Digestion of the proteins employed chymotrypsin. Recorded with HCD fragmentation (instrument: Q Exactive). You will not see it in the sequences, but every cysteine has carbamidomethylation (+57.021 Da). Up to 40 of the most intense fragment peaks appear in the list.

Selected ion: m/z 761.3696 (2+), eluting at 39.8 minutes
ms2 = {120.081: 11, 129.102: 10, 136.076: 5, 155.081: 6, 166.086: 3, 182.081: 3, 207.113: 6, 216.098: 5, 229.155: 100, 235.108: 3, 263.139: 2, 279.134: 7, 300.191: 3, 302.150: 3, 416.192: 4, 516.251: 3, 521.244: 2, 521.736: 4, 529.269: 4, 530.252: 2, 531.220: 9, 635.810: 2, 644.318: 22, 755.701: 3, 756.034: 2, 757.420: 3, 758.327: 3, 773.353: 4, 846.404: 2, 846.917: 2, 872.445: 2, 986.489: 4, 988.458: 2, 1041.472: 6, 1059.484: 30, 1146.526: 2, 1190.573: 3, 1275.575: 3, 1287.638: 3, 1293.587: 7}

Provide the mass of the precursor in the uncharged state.
Evaluating 2 × (m/z − 1.00728) gives 1520.725 Da.

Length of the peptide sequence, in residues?
Its length is 15 residues.

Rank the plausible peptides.
FSPGFNDGGKNTAPL
Confidence: confident

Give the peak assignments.
120.081 is imm. F | 155.081 is int(PG) | 207.113 is a2 | 216.098 is int(NT) | 229.155 is y2 | 235.108 is b2 | 300.191 is y3 | 302.150 is int(PGF) | 416.192 is int(PGFN) | 531.220 is int(PGFND) | 635.810 is y13-NH3^2+ | 644.318 is y13^2+ | 757.420 is y8 | 872.445 is y9 | 986.489 is y10 | 1190.573 is y12 | 1275.575 is b13-H2O | 1287.638 is y13 | 1293.587 is b13

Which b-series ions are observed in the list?
b2 and b13.

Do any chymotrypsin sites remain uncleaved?
2, after F1 and F5.